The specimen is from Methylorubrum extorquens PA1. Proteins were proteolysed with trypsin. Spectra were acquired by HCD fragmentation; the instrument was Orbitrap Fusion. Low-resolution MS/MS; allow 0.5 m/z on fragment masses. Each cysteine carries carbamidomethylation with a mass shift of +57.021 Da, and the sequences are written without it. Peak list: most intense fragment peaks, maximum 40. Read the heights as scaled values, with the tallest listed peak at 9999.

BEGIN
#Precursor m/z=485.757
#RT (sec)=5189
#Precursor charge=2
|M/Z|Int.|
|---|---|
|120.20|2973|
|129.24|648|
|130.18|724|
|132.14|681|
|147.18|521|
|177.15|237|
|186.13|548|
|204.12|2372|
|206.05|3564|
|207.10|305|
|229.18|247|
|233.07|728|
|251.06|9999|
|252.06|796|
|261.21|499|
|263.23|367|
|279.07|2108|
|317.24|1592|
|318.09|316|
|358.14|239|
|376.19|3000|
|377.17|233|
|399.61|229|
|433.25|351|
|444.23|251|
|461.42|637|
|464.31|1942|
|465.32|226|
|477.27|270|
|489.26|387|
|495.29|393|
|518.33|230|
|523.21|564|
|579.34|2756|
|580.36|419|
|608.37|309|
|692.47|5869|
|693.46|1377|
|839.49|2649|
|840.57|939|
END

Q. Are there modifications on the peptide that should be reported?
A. No, there is none to report.

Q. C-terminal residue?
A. Lysine (K)

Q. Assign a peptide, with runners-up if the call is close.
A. MFLDFLGK
Confidence: confident

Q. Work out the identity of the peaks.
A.
ion	m/z
imm(F)	120.20
y1-NH3	130.18
y1	147.18
y2-H2O	186.13
y2	204.12
a2	251.06
b2-H2O	261.21
b2	279.07
y3	317.24
y4	464.31
y4 13C	465.32
b4-H2O	489.26
y5	579.34
y5 13C	580.36
y6	692.47
y6 13C	693.46
y7	839.49
y7 13C	840.57

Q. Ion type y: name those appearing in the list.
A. y1, y2, y3, y4, y5, y6 and y7.

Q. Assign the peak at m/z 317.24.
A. Assignment for m/z 317.24: y3, i.e. the last 3 residues (LGK), charge 1+.

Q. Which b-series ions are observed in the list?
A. b2.

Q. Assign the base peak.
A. That peak, m/z 251.06, is a2: the first 2 residues (MF), charge 1+, minus CO.